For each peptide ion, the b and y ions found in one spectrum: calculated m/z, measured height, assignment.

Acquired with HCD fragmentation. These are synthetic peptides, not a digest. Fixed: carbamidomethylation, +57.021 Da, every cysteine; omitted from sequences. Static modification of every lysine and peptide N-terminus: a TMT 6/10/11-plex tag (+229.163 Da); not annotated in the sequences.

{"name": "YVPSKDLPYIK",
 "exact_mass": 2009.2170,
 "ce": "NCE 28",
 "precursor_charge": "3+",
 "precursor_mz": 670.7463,
 "peaks": {"375.242": [40, "y4^2+"], "376.276": [140, "y1"], "393.234": [140, "b1"], "489.360": [70, "y2"], "492.302": [230, "b2"], "517.326": [60, "b5^2+"], "574.839": [1000, "b6^2+"], "631.381": [600, "b7^2+"], "652.423": [40, "y3"], "667.926": [20, "y7^2+"], "679.908": [40, "b8^2+"], "749.476": [330, "y4"], "759.968": [370, "y9^2+"], "761.440": [70, "b9^2+"], "809.503": [120, "y10^2+"], "817.982": [60, "b10^2+"], "862.560": [210, "y5"], "977.587": [20, "y6"], "1148.672": [20, "b6"], "1261.756": [10, "b7"]}}

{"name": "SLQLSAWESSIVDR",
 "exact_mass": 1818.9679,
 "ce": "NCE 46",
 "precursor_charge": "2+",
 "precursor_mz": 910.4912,
 "peaks": {"175.119": [1000, "y1"], "290.146": [70, "y2"], "317.202": [770, "b1"], "389.214": [70, "y3"], "430.286": [420, "b2"], "502.298": [50, "y4"], "558.345": [630, "b3"], "575.280": [10, "y10^2+"], "589.330": [50, "y5"], "671.429": [240, "b4"], "676.362": [140, "y6"], "758.461": [270, "b5"], "805.405": [30, "y7"], "829.498": [200, "b6"], "991.484": [20, "y8"], "1015.577": [40, "b7"], "1062.521": [30, "y9"], "1144.620": [20, "b8"], "1149.553": [30, "y10"], "1262.638": [10, "y11"]}}

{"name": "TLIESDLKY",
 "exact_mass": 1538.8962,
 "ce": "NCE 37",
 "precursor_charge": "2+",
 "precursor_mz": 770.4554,
 "peaks": {"331.218": [520, "b1"], "444.302": [650, "b2"], "539.339": [330, "y2"], "557.386": [430, "b3"], "652.423": [820, "y3"], "679.918": [250, "b8^2+"], "686.429": [390, "b4"], "767.450": [120, "y4"], "773.461": [120, "b5"], "854.482": [350, "y5"], "888.488": [1000, "b6"], "983.525": [390, "y6"], "1001.572": [230, "b7"], "1096.609": [280, "y7"], "1209.693": [230, "y8"]}}